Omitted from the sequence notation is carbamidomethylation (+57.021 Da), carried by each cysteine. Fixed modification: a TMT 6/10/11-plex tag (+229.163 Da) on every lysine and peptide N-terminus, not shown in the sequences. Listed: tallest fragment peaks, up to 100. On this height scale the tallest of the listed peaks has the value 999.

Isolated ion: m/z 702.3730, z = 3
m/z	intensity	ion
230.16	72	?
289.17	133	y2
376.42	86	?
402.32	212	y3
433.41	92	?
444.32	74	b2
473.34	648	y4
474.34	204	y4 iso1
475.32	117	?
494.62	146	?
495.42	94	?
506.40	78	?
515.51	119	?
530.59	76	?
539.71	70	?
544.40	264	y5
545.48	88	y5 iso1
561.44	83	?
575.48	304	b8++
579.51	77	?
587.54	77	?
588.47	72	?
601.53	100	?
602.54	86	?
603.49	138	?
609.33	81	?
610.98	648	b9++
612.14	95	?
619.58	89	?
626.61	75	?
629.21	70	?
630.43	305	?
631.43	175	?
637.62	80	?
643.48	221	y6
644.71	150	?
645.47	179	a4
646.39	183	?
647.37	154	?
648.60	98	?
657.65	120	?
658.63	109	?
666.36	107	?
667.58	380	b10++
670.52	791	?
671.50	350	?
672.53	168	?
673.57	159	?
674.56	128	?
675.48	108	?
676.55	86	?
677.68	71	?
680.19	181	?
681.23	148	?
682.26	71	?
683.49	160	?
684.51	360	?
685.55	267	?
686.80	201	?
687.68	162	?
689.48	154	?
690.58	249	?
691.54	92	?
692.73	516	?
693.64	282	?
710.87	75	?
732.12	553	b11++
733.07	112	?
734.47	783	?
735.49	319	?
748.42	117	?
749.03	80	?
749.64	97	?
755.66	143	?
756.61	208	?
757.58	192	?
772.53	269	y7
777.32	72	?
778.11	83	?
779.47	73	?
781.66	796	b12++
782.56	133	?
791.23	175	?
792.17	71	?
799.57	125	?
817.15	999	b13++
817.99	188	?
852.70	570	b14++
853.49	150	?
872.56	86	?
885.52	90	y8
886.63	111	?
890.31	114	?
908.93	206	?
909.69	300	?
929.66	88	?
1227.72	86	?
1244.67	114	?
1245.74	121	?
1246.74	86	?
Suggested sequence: TLQTEM[Oxidation]EAALEVAALNR - 90%
Mods: oxidation on M6
Formula: C86[13C]4H154N23[15N]O31S
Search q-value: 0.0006
Residues whose order the peaks leave open: T1-L2, Q3-A8, N16-R17

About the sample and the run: organism=Synechococcus elongatus PCC 7942 = FACHB-805. Sample conditions: strain: PCC 7942; time: dawn; extract: soluble supernatant fraction. The sample was digested using trypsin. Mass spectrometer: Orbitrap Fusion Lumos. Fragmentation method: CID. Fragments were measured at unit resolution, so match them within 0.5 m/z.